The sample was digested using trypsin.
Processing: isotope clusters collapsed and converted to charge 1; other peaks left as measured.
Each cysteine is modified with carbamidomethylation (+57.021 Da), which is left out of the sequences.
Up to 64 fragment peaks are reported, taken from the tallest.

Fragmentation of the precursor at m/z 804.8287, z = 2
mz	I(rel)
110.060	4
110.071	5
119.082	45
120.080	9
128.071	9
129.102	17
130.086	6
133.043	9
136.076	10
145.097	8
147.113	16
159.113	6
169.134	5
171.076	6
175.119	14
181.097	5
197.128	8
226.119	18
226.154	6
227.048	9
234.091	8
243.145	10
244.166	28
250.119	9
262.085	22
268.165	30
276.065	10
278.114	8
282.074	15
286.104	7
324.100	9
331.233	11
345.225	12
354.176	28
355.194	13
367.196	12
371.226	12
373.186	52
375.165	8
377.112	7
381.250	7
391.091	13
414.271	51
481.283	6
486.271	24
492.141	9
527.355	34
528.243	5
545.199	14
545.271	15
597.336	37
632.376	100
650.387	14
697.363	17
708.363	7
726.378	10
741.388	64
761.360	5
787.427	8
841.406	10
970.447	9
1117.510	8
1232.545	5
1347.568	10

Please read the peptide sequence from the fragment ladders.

The precursor at m/z 804.8287 with charge 2+ has a neutral mass of 1607.643 Da.

Beginning at water plus a proton (19.018), read the y ions from the C-terminus:
y1 147.113: +128.095 = K
y2 244.166: +97.053 = P
y ion 597.336: +353.170 = a gap (residues unknown)
y ion 726.378: +129.042 = E
y ion 841.406: +115.028 = D
y ion 970.447: +129.041 = E
y ion 1117.510: +147.063 = F
y ion 1232.545: +115.035 = D
y ion 1347.568: +115.023 = D
Last y ion to MH+: 261.08 = tentatively C(+57.02) + T, or M(+15.99) + N, order unknown

b series read N-terminus first; origin at a proton (1.007):
b2 262.085: +261.078 = tentatively C(+57.02) + T, or M(+15.99) + N, order unknown
b3 377.112: +115.027 = D
b4 492.141: +115.029 = D

Putting the steps together: {261.078}DDFEDE{353.170}PK. This is not a full sequence.

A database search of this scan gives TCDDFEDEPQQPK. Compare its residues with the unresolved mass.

The gap of 261.078 is TC(cam), calculated 261.078.
The gap of 353.170 is PQQ, calculated 353.170.
The peptide's calculated mass is 1607.641 Da.

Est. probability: 99%
Ions assigned:
- 120.080: immonium F
- 129.102: y1-H2O
- 130.086: y1-NH3
- 133.043: immonium C(cam)
- 147.113: y1
- 226.154: y2-H2O
- 234.091: a2
- 244.166: y2
- 262.085: b2
- 354.176: internal PQQ
- 355.194: y3-NH3
- 377.112: b3
- 391.091: internal CDD
- 492.141: b4
- 597.336: y5
- 708.363: y6-H2O
- 726.378: y6
- 841.406: y7
- 970.447: y8
- 1117.510: y9
- 1232.545: y10
- 1347.568: y11